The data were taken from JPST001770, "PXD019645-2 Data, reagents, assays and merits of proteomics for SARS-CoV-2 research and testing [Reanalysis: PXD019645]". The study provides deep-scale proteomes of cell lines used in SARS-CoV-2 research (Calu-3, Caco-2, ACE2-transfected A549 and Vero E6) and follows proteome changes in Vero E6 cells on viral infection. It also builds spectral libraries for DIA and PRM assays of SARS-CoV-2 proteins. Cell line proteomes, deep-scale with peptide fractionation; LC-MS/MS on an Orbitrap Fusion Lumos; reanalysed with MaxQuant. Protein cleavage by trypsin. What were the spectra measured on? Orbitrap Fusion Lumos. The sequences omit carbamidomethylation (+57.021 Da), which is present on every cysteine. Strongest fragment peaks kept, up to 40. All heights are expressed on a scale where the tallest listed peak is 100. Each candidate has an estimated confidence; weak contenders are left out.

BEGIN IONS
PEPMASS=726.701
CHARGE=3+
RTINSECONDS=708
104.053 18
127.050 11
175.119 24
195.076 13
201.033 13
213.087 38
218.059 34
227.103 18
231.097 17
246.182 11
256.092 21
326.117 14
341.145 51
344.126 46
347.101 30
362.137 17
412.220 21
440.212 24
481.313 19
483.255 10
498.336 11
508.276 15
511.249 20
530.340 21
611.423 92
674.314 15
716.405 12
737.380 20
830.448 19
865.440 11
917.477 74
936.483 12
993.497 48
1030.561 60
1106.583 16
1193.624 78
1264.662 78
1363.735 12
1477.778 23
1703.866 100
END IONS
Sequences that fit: {"ETMLPENVAYLSNADLNKR": "99%"}
PTMs: none; Calculated monoisotopic mass: 2177.0787 Da; Share of listed intensity explained: 65%; Backbone bonds with an ion: 13 of 18
What each peak is:
* 104.053 = M immonium
* 175.119 = y1
* 213.087 = b2-H2O
* 227.103 = internal PE
* 231.097 = b2
* 341.145 = internal PEN
* 344.126 = b3-H2O
* 362.137 = b3
* 440.212 = internal PENV
* 511.249 = internal PENVA
* 530.340 = y4
* 674.314 = internal PENVAY
* 716.405 = y6
* 830.448 = y7
* 917.477 = y8
* 1030.561 = y9
* 1193.624 = y10
* 1264.662 = y11
* 1363.735 = y12
* 1477.778 = y13
* 1703.866 = y15